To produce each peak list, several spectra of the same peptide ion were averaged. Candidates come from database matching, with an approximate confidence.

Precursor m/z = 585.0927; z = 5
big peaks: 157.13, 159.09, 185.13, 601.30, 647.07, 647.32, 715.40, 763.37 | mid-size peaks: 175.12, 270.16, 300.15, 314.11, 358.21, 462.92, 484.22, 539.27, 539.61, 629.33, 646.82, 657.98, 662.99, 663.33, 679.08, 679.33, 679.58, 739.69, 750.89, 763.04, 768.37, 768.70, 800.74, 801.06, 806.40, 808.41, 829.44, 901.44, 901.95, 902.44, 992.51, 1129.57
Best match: ALEWLADIWWDDKKHYNPSLKDR and a sodium ion in place of a proton (+21.982 Da), position not fixed by the fragments 0.99
Ions assigned:
157.13: a2
159.09: Imm-W
175.12: y1
185.13: b2
300.15: int. LAD
358.21: y6^2
539.27: y13^3
539.61: y13^3 M+1
601.30: y14^3
629.33: y10^2
663.33: y15^3
715.40: y6
750.89: y12^2
763.04: y18^3
763.37: y18^3 M+1
768.70: b18^3
800.74: y19^3
801.06: y19^3 M+1
808.41: y13^2
829.44: y7
901.44: y14^2
901.95: y14^2 M+1
902.44: y14^2 M+2
992.51: y8
1129.57: y9

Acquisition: Peptides were fragmented with HCD.